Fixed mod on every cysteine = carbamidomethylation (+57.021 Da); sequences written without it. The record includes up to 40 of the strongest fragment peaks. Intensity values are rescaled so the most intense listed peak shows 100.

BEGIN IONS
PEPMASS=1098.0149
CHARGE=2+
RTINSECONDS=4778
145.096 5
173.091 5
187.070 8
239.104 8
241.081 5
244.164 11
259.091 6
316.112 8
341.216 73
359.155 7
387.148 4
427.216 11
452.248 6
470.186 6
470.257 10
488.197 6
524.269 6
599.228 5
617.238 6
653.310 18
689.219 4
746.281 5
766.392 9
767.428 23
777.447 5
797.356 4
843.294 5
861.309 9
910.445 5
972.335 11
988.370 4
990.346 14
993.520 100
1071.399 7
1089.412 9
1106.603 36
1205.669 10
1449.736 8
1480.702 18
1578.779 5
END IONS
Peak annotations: y9 (993.52); y3 (341.22); y10 (1106.60); y7 (767.43); int(PEPTVE) (653.31); b9 (990.35); b9-18 (972.34); y2 (244.16); int(EPTV) (427.22); y11 (1205.67); y4 (470.26); b10 (1089.41); b8 (861.31); int(GE) (187.07); y13 (1449.74); int(GEE) (316.11); b10-18 (1071.40); b4 (359.16); b6 (617.24); int(PEPTV) (524.27); int(EE) (259.09); b5-18 (470.19); b5 (488.20); y4-18 (452.25); b2 (173.09); y14 (1578.78); b8-18 (843.29); b6-18 (599.23); int(EE-18) (241.08); b7 (746.28); a2 (145.10); int(AGEE) (387.15)
Likeliest peptide: TAGEEEEDEVIPEPTVEPPK (secure)
Formula: C94H147N21O39 | Theoretical neutral mass: 2194.0165 Da | Mass error: -0.6 ppm | Backbone bonds with an ion: 13 of 19 | Precursor neutral mass: 2194.015 Da | Order not fixed by the main ion series: T1-A2, G3-E4, P12-E13, P14-V16, P19-K20

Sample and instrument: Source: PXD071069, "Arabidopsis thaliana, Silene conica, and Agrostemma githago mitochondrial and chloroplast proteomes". Recorded for this sample: organism: Arabidopsis thaliana; strain: Col-0; material: purified chloroplasts from rosette leaves; time: about 9 weeks after sowing; medium: potting mix, short day (10 h light); extract: PreOmics iST lysis, S-trap tryptic digest. enzyme=trypsin. The instrument in this experiment was Q Exactive HF; ions were fragmented by HCD.